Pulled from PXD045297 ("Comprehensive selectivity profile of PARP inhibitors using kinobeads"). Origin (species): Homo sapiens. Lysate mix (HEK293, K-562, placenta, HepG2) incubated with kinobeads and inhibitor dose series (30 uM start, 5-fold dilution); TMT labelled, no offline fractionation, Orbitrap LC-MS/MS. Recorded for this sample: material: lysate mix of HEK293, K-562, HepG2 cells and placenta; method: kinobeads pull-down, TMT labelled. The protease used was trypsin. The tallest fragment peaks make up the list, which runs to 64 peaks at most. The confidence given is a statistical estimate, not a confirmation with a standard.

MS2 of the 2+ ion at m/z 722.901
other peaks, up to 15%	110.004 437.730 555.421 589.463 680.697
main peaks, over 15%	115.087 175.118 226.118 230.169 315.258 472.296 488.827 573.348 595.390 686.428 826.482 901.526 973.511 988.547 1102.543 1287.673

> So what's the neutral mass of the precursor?
(m/z − 1.00728) × 2 = 1443.787 Da.

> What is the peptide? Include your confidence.
[TMT6plex]-LETLSQSPQGR
Est. probability: 0.99

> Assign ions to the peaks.
230.169 -> cleaved tag | 973.511 -> y9 | 315.258 -> a1 | 988.547 -> b7 | 472.296 -> b2 | 1102.543 -> y10 | 175.118 -> y1 | 573.348 -> b3 | 686.428 -> b4 | 901.526 -> b6

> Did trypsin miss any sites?
Missed sites: 0.

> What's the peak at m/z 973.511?
Ion y9 is the peak at m/z 973.511: the last 9 residues (TLSQSPQGR), charge 1+.

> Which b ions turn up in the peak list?
b2, b3, b4, b6 and b7.

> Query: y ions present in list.
y1, y9 and y10.